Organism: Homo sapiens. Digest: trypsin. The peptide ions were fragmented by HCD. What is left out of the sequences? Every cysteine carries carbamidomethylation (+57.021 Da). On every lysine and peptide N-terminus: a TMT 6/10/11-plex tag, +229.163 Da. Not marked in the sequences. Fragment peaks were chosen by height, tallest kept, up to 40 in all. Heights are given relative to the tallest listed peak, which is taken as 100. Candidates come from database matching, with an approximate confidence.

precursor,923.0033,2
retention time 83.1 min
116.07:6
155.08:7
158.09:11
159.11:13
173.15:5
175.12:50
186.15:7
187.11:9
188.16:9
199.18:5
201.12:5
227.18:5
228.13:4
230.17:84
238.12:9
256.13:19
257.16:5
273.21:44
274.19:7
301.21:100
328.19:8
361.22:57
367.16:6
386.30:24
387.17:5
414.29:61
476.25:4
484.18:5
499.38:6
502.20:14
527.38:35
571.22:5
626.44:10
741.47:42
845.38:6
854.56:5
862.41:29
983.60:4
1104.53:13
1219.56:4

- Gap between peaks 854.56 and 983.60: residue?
  That is a gap of 129.04, so it matches glutamate (E) (residue mass 129.04).

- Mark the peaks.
  301.21 b1, 230.17 whole tag, 414.29 b2, 361.22 y3, 175.12 y1, 273.21 a1, 741.47 b5, 527.38 b3, 862.41 y8, 386.30 a2, 256.13 int PGT, 502.20 int PGTMD, 159.11 int SV-CO, 1104.53 y10, 158.09 y1-NH3, 626.44 b4, 238.12 int PGT-H2O, 187.11 int SV, 328.19 int LVD, 155.08 int PG, 274.19 y2, 499.38 a3, 845.38 y8-NH3, 854.56 b6, 387.17 int PGTM, 257.16 y2-NH3, 227.18 int IL, 199.18 int IL-CO, 983.60 b7, 476.25 y4, 1219.56 y11

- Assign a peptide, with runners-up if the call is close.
  AILVDLEPGTMDSVR (confidence 0.99)

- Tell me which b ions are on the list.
  b1, b2, b3, b4, b5, b6 and b7.

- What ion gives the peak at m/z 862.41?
  The peak at m/z 862.41 belongs to y8, i.e. the last 8 residues (PGTMDSVR), charge 1+.

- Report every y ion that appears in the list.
  y1, y2, y3, y4, y8, y10 and y11.

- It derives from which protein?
  Tubulin beta-3 chain (TUBB3, Q13509), residues 63 to 77; the same sequence is also encoded elsewhere (other genes: 3).